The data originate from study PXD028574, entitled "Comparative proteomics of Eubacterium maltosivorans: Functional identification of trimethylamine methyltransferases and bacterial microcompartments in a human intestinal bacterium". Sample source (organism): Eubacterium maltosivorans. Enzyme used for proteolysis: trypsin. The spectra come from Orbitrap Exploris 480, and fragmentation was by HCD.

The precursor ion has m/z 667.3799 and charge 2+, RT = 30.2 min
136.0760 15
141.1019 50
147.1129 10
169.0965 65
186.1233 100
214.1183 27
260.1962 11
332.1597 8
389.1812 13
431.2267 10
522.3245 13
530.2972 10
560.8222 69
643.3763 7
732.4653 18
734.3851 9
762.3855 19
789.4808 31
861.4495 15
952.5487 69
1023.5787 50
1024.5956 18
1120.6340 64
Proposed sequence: NVPAYGPIYVLK, probability 0.99
Calculated monoisotopic mass: 1332.7442 Da
Bond coverage: 8 of 11
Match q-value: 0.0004
Protein: Trimethylamine methyltransferase (CPZ25_006305, A0A4P9C6L3)
Position in protein: 89-100
Species: Eubacterium maltosivorans
Neutral mass: 1332.745 Da
Residues the ladder does not order: N1-V2, P7-I8, Y9-V10
Assigned peaks: imm. Y (136.0760); internal-PA-CO (141.1019); y1 (147.1129); internal-PA (169.0965); a2 (186.1233); b2 (214.1183); y2 (260.1962); internal-PAY (332.1597); internal-PAYG (389.1812); internal-VPAY (431.2267); y4 (522.3245); y10++ (560.8222); y6 (732.4653); y7 (789.4808); y8 (952.5487); y9 (1023.5787); y10 (1120.6340)